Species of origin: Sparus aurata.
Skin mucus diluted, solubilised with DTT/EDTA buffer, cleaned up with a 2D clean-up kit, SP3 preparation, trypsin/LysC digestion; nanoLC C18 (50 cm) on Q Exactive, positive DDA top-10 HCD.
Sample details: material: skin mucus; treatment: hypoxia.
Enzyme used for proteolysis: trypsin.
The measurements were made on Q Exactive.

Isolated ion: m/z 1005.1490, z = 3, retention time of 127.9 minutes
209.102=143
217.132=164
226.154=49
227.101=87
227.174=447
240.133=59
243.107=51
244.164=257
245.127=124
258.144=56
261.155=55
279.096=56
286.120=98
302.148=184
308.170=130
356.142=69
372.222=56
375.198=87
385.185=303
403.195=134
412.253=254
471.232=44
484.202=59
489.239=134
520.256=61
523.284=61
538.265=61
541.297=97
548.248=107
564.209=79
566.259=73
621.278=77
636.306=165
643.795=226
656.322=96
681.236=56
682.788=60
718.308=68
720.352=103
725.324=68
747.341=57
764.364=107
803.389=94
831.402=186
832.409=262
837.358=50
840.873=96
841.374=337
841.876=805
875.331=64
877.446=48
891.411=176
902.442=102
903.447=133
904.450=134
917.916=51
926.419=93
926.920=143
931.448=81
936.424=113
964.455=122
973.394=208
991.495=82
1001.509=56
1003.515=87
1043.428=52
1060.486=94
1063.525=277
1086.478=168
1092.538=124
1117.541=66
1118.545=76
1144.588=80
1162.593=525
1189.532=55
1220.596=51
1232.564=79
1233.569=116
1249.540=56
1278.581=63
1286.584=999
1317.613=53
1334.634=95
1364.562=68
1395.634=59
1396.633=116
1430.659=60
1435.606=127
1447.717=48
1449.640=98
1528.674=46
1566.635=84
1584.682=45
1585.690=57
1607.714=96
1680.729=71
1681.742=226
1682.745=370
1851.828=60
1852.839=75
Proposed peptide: LLSEKYDDVVPFGTYPEEQFDEPAPK
Certainty: 0.99
Mods: none; Molecular formula: C139H201N29O46; Calculated mass: 3012.4281 Da; Backbone bonds with an ion: 15 of 25; Protein match: Si:dkey-17e16.9 (LOC115573718, A0A671WXM6); Location: 566-591; Protein's organism: Sparus aurata; Precursor neutral mass: 3012.425 Da
Peak assignments:
244.164 → y2
412.253 → y4
541.297 → y5
656.322 → y6
803.389 → y7
931.448 → y8
1060.486 → y9
1189.532 → y10
1286.584 → y11
643.795 → y11++
1449.640 → y12
725.324 → y12++
1607.714 → y14
1851.828 → y16
926.419 → y16++
227.174 → b2
964.455 → b8
1063.525 → b9
1162.593 → b10
226.154 → y2-H2O
523.284 → y5-H2O
917.916 → y16-NH3++
832.409 → b7-NH3
1144.588 → b10-H2O
302.148 → int PFG
356.142 → int PEE
403.195 → int PFGT
484.202 → int PEEQ
566.259 → int PFGTY
926.920 → y16++ iso1
1852.839 → y16 iso1